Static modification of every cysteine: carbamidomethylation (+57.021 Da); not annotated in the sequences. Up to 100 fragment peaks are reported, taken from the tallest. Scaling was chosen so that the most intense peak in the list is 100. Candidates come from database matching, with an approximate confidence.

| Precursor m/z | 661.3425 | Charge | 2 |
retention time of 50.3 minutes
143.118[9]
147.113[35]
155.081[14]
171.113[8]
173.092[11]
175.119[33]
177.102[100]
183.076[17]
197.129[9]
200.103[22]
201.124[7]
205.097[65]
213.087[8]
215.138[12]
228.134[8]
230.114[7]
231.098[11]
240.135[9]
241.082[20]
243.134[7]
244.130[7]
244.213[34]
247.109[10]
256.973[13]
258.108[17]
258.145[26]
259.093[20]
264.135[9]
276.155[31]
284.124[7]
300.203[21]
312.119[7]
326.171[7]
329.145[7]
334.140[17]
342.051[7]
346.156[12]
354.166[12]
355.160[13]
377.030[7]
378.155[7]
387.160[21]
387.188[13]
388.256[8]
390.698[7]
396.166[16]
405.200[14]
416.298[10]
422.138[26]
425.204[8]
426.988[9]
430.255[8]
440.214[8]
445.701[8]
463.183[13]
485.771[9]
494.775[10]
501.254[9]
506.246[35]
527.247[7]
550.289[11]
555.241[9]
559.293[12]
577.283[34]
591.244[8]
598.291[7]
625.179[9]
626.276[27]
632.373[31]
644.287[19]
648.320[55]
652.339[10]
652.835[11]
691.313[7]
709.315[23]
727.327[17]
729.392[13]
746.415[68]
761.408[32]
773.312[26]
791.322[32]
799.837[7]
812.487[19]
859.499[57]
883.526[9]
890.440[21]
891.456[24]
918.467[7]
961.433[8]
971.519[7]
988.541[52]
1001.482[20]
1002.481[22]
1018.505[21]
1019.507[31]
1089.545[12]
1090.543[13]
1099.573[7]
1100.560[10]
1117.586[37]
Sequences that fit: {"GFEELNSELKR": "high, 99%"}
Modifications: none
Elemental formula: C57H92N16O20
Calculated monoisotopic mass: 1320.6674 Da
Precursor error: +2.3 ppm
Matched intensity: 33%
Cleavages seen: 7 of 10
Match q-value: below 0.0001
Protein: proton-translocating NAD(P)(+) transhydrogenase (EHI_055400, B1N4I3)
Residues: 533-543
Taxon: Entamoeba histolytica
Observed mass: 1320.670 Da
Stretches of unproven order: G1-F2, S7-E8, L9-K10
Fragment matches: 177.10 is a2, 746.42 is y6, 205.10 is b2, 859.50 is y7, 988.54 is y8, 1117.59 is y9, 175.12 is y1, 632.37 is y5, 334.14 is b3, 463.18 is b4, 729.39 is y6-NH3, 559.29 is y9^2+, 550.29 is y9-H2O^2+, 652.84 is parent-H2O^2+ iso1, 1100.56 is y9-NH3, 494.78 is y8^2+, 652.34 is parent-H2O^2+, 416.30 is y3, 485.77 is y8-H2O^2+, 430.26 is y7^2+, 1099.57 is y9-H2O, 971.52 is y8-NH3
Likely co-fragmented peptide: EAKEDAM(+15.99)VAQELAATEEK (3+), giving 147.11 is y1, 276.16 is y2, 405.20 is y3, 506.25 is y4, 577.28 is y5, 644.29 is b6, 648.32 is y6, 761.41 is y7, 791.32 is b7, 961.43 is b9, 1018.51 is y9, 1089.55 is y10

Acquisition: The material is from Entamoeba histolytica HM-1:IMSS. The proteins had been digested by trypsin. Acquired on Orbitrap Fusion Lumos.